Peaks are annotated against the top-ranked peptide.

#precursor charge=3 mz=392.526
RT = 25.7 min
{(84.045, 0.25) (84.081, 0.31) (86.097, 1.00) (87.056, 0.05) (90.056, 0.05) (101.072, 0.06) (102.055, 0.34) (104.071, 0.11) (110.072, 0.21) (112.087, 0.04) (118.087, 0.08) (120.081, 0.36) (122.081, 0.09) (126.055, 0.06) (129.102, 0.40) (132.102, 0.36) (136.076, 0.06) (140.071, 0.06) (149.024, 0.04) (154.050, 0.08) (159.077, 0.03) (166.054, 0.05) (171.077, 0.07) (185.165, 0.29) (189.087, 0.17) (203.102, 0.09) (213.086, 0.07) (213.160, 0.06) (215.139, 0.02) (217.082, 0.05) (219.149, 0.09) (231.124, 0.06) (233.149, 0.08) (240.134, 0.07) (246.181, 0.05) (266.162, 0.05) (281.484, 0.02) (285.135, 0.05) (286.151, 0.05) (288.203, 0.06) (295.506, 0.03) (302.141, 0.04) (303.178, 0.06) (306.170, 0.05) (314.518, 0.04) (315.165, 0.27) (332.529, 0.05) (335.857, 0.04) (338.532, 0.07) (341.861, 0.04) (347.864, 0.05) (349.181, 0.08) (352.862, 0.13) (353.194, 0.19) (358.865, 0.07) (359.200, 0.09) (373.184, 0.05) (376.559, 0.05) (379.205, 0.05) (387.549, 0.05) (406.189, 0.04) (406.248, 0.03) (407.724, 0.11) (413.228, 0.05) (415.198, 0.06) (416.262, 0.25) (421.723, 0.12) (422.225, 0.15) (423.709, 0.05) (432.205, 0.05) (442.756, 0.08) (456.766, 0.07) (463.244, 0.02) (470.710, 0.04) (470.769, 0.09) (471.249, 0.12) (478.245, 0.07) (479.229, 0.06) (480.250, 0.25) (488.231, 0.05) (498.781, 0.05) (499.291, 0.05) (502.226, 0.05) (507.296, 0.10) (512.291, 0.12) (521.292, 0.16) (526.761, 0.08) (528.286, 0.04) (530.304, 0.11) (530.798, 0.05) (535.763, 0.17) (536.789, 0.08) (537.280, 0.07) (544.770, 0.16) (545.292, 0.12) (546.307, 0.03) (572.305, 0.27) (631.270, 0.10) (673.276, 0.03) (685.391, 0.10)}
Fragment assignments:
y1 +L	132.102
y2 +R	288.203
y3 +Q	416.262
y7^2+	480.250
y8^2+ +E	544.770
b2 +SE	217.082
b3 +R	373.184
b4 +E	502.226
b5 +E	631.270
y7-H2O^2+	471.249
y8-H2O^2+	535.763
a2	189.087
imm. E-H2O	84.045
imm. L/I	86.097
imm. Q	101.072
imm. E	102.055
imm. R-NH3	112.087
Matches: {"SEREEEQRL": "99%"}
Modified residues: none
Elemental formula: C46H78N16O20
Theoretical neutral mass: 1174.5578 Da
Bond coverage: 8 of 8
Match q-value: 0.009
From protein: Epidermal growth factor receptor substrate 15 (EPS15, P42566)
Location: 863-871
Taxon: Homo sapiens
Order taken from the database: none

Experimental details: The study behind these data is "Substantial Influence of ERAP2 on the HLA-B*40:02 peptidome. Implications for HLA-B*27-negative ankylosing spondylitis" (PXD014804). In terms of species, the sample is from Homo sapiens. The experiment did not involve protease digestion of the sample. The instrument in this experiment was Q Exactive; ions were fragmented by HCD.